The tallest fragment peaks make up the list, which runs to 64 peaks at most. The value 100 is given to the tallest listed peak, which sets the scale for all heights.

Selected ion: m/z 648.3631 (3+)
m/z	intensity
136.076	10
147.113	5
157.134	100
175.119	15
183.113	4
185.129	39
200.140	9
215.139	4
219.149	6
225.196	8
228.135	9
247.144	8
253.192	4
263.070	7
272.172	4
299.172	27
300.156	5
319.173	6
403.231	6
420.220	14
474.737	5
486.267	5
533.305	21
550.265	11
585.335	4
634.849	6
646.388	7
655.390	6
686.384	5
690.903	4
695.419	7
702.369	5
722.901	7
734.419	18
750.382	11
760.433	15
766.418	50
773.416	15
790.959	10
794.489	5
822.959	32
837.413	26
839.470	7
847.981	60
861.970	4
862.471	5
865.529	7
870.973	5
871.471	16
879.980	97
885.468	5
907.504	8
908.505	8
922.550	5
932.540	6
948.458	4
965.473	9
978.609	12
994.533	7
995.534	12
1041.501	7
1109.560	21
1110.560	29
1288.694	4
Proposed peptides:
1) ALNLSRPLLQSTVM[Oxidation]VER [99%]
Elemental formula: C83H147N25O26S | Calculated monoisotopic mass: 1942.0670 Da | Precursor error: +0.3 ppm | Matched intensity: 69% | Protein match: Exocyst complex component 4 (Sec8, Q9VNH6) | Protein positions: 574-590 | Protein's organism: Drosophila melanogaster | Measured neutral mass: 1942.067 Da
Labelled peaks: 175.119 is y1+, 403.231 is y3+, 550.265 is y4+, 750.382 is y6+, 837.413 is y7+, 965.473 is y8+, 1288.694 is y11+, 722.901 is y12++, 766.418 is y13++, 822.959 is y14++, 879.980 is y15++, 185.129 is b2+, 299.172 is b3+, 655.390 is b6+, 865.529 is b8+, 978.609 is b9+, 486.267 is y4-CH4SO+, 585.335 is y5-CH4SO+, 686.384 is y6-CH4SO+, 773.416 is y7-CH4SO+, 690.903 is y12-CH4SO++, 734.419 is y13-CH4SO++, 790.959 is y14-CH4SO++, 847.981 is y15-CH4SO++, 870.973 is y15-H2O++, 871.471 is y15-NH3++, 157.134 is a2+, 200.140 is int. LN-CO, 228.135 is int. LN

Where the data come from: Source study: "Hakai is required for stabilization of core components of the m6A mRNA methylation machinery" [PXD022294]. The sample was obtained from Drosophila melanogaster. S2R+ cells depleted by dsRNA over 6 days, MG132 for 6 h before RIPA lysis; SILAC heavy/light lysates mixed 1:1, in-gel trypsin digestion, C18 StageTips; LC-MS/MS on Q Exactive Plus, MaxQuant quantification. The sample: strain: S2R+; material: cells; genotype: control knockdown (lacZ dsRNA). The digesting enzyme was trypsin. Instrument: Q Exactive Plus, HCD.